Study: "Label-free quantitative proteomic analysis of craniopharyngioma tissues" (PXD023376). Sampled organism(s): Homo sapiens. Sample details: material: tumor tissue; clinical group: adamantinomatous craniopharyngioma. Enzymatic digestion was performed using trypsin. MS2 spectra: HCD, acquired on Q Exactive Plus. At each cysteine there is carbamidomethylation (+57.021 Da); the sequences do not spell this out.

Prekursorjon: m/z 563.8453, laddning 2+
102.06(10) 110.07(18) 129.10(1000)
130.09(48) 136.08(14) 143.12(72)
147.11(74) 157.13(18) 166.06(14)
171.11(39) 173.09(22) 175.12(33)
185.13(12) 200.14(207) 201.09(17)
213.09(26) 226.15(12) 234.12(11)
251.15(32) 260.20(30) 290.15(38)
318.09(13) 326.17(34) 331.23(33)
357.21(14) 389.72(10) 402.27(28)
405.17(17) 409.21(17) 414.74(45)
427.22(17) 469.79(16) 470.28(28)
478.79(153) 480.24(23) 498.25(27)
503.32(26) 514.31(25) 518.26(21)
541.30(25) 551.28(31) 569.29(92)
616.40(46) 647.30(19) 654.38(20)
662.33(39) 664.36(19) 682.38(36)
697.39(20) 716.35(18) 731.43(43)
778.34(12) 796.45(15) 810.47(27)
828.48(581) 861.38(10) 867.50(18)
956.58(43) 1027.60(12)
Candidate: VAKPDLTAALK, probability 99%
Modifications: none
Formula: C51H91N13O15
Matched intensity: 85%
Backbone bonds with an ion: 10 of 10
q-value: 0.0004
Peak assignments:
  147.11 y1
  260.20 y2
  331.23 y3
  402.27 y4
  503.32 y5
  616.40 y6
  731.43 y7
  828.48 y8
  414.74 y8²⁺
  956.58 y9
  478.79 y9²⁺
  1027.60 y10
  514.31 y10²⁺
  171.11 b2
  796.45 b8
  867.50 b9
  129.10 y1-H2O
  130.09 y1-NH3
  357.21 y7-H2O²⁺
  810.47 y8-H2O
  469.79 y9-H2O²⁺
  470.28 y9-NH3²⁺
  389.72 b8-H2O²⁺
  143.12 a2
  157.13 internal AL-CO
  173.09 internal TA
  185.13 internal AL
  200.14 internal AK
  213.09 internal PD
  226.15 internal KP
  326.17 internal PDL
  427.22 internal PDLT
  498.25 internal PDLTA
  569.29 internal PDLTAA